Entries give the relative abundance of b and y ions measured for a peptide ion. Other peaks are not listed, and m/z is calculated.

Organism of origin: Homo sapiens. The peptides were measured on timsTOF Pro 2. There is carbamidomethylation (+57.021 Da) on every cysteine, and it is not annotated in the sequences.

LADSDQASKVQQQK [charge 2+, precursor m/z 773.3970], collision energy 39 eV
275.171	32	y2
300.155	100	b3
387.187	94	b4
403.230	57	y3
502.214	79	b5
531.289	59	y4
630.273	15	b6
630.357	75	y5
701.310	62	b7
758.452	47	y6
788.342	15	b8
845.484	46	y7
916.437	68	b9
916.521	66	y8
1015.505	16	b10
1044.580	31	y9
1143.564	74	b11
1159.607	53	y10
1246.639	15	y11
1271.623	66	b12
1361.666	40	y12
1399.681	53	b13

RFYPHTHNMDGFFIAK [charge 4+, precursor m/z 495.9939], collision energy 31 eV
218.150	14	y2
234.124	52	b3^2
304.177	8	b2
331.234	52	y3
351.180	96	b5^2
467.240	100	b3
470.233	26	b7^2
478.302	8	y4
527.254	31	b8^2
564.293	18	b4
592.775	45	b9^2
650.288	8	b10^2
701.352	23	b5
797.419	30	y7
802.399	49	b6
939.458	46	b7
1053.501	17	b8

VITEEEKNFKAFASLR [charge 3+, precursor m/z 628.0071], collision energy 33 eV
213.160	81	b2
288.203	33	y2
314.207	49	b3
446.272	57	y4
572.293	27	b5
591.343	80	y10^2
593.341	53	y5
664.378	80	y6
720.386	56	y12^2
784.907	26	y13^2
792.473	62	y7
835.431	60	y14^2
891.973	35	y15^2
939.541	100	y8
1053.584	27	y9
1181.679	30	y10
1310.722	11	y11
1568.807	11	y13

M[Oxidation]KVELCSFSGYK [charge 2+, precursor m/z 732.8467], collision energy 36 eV
276.138	85	b2
367.198	19	y3
375.206	76	b3
454.230	65	y4
504.249	20	b4
617.333	89	b5
688.330	50	y6
848.361	94	y7
864.395	43	b7
961.445	67	y8
1090.487	100	y9
1189.556	87	y10
1317.651	44	y11
1318.581	19	b11

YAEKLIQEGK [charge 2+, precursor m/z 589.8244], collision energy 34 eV
204.134	100	y2
235.108	27	b2
333.177	53	y3
461.235	22	y4
574.320	29	y5
605.329	41	b5
687.404	11	y6
718.413	24	b6
815.499	49	y7
944.541	10	y8
1015.578	22	y9
1032.536	10	b9

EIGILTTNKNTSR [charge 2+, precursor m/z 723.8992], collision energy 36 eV
300.155	46	b3
363.199	17	y3
413.239	40	b4
477.242	29	y4
526.324	17	b5
605.337	80	y5
719.379	34	y6
820.427	100	y7
921.475	14	y8
1034.559	39	y9
1204.664	39	y11

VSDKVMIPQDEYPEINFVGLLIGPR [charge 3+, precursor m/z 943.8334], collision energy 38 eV
272.172	36	y2
329.193	100	y3
430.230	24	b4
442.277	14	y4
486.305	43	y9^2
499.771	22	b9^2
529.298	15	b5
555.361	60	y5
557.284	32	b10^2
599.869	29	y11^2
621.805	23	b11^2
660.339	29	b6
668.445	7	y6
712.917	57	y13^2
725.467	74	y7
773.423	63	b7
794.448	6	y14^2
816.385	46	b14^2
824.535	13	y8
858.970	17	y15^2
870.475	14	b8
872.927	18	b15^2
929.948	34	b16^2
971.604	31	y9
1003.482	38	b17^2
1029.039	65	y18^2
1053.017	12	b18^2
1085.581	38	y19^2
1085.647	40	y10
1113.561	7	b10
1194.611	8	b21^2
1198.731	15	y11
1242.604	15	b11
1327.773	13	y12
1365.712	13	y24^2
1405.667	8	b12
1424.826	13	y13

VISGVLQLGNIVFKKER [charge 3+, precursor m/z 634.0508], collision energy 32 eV
304.162	27	y2
357.213	73	b4
432.257	40	y3
456.282	25	b5
460.290	62	y7^2
517.311	58	y8^2
545.822	100	y9^2
560.352	23	y4
569.366	14	b6
602.364	67	y10^2
666.393	60	y11^2
697.424	45	b7
707.420	37	y5
722.935	26	y12^2
772.470	43	y13^2
800.980	14	y14^2
806.488	32	y6
844.496	69	y15^2
901.038	24	y16^2
919.572	26	y7
981.573	27	b10
1033.615	24	y8
1090.637	51	y9
1203.721	11	y10
1331.779	34	y11

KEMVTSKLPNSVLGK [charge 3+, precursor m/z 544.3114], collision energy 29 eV
258.145	18	b2
317.218	51	y3
357.711	100	y7^2
389.185	22	b3
414.253	40	y8^2
416.287	21	y4
459.260	43	b8^2
478.300	39	y9^2
488.254	51	b4
503.319	45	y5
564.808	21	b10^2
572.340	39	y11^2
589.301	25	b5
608.324	44	b11^2
617.362	43	y6
621.874	30	y12^2
657.858	47	b12^2
676.333	39	b6
687.395	19	y13^2
714.400	66	b13^2
714.414	86	y7
742.911	21	b14^2
751.916	33	y14^2
804.428	45	b7
827.499	19	y8
917.512	54	b8
955.594	16	y9
1042.625	40	y10
1143.673	18	y11

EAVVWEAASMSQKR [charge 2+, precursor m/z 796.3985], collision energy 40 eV
201.087	50	b2
300.155	93	b3
399.224	100	b4
431.272	31	y3
518.305	49	y4
585.303	40	b5
649.345	12	y5
714.346	14	b6
736.377	57	y6
785.383	50	b7
807.414	24	y7
878.451	94	y8
943.452	26	b9
1007.494	97	y9
1193.573	39	y10
1292.642	52	y11

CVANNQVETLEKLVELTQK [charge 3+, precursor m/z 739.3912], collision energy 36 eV
260.106	10	b2
275.171	14	y2
331.143	28	b3
376.219	56	y3
445.186	25	b4
479.800	10	y8^2
489.303	31	y4
618.346	24	y5
651.387	66	y11^2
693.838	65	b12^2
715.909	22	y12^2
717.414	10	y6
765.443	49	y13^2
786.356	32	b7
829.472	11	y14^2
830.498	26	y7
886.494	38	y15^2
943.515	11	y16^2
958.593	22	y8
979.034	100	y17^2
1200.720	41	y10
1301.767	10	y11
1430.810	40	y12
1657.937	31	y14

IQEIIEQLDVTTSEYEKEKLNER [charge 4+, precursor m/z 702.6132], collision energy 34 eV
242.150	21	b2
304.162	5	y2
371.193	86	b3
418.204	22	y3
458.764	31	y7^2
484.277	36	b4
531.289	10	y4
597.361	60	b5
604.817	19	y9^2
659.383	24	y5
669.338	20	y10^2
712.854	5	y11^2
726.403	21	b6
763.378	26	y12^2
788.426	21	y6
813.902	100	y13^2
854.462	16	b7
863.436	38	y14^2
916.521	6	y7
920.950	34	y15^2
977.492	16	y16^2
1041.521	50	y17^2
1045.564	12	y8
1082.573	5	b9
1106.042	18	y18^2
1162.584	10	y19^2
1208.627	10	y9
1337.670	6	y10
1424.702	13	y11
1525.749	5	y12

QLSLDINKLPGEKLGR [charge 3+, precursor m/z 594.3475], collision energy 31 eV
232.140	84	y2
329.182	13	b3
378.722	52	y7^2
435.264	29	y8^2
473.319	84	y4
499.311	55	y9^2
556.333	68	y10^2
557.293	46	b5
561.830	31	b10^2
602.362	45	y5
612.875	59	y11^2
659.383	34	y6
670.388	48	y12^2
726.930	56	y13^2
756.436	100	y7
770.446	12	y14^2
869.520	53	y8
912.515	31	b8
1025.599	86	b9
1111.658	67	y10
1339.769	13	y12